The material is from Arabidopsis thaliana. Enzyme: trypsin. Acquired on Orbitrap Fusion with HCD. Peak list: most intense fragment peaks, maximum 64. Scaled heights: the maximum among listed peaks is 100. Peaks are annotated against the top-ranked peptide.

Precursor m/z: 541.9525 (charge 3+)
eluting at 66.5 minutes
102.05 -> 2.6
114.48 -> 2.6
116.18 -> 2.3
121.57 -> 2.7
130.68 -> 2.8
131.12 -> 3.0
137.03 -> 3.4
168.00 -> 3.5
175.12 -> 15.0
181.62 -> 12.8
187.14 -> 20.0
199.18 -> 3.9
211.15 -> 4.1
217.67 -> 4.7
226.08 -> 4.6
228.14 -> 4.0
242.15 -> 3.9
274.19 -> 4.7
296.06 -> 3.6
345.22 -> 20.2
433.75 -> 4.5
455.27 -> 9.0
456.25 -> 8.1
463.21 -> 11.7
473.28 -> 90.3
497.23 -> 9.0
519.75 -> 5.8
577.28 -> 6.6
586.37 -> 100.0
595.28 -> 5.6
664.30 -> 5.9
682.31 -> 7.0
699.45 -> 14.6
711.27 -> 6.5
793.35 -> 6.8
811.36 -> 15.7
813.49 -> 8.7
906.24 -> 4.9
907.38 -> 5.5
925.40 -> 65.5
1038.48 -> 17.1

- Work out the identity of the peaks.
  175.12 y1 +R; 274.19 y2 +V; 345.22 y3 +A; 473.28 y4 +Q; 586.37 y5 +L; 699.45 y6 +I; 813.49 y7 +N; 595.28 b6; 682.31 b7 +S; 811.36 b8 +E; 925.40 b9 +N; 463.21 b9 2+; 1038.48 b10 +I; 519.75 b10 2+; 455.27 y4-H2O; 456.25 y4-NH3; 577.28 b6-H2O; 664.30 b7-H2O; 793.35 b8-H2O; 907.38 b9-H2O; 187.14 a2; 242.15 internal-LQ; 102.05 imm. E

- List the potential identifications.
  TLGHDASENILQAVR (0.99)

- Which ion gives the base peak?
  m/z 586.37 is y5: the last 5 residues (LQAVR), charge 1+.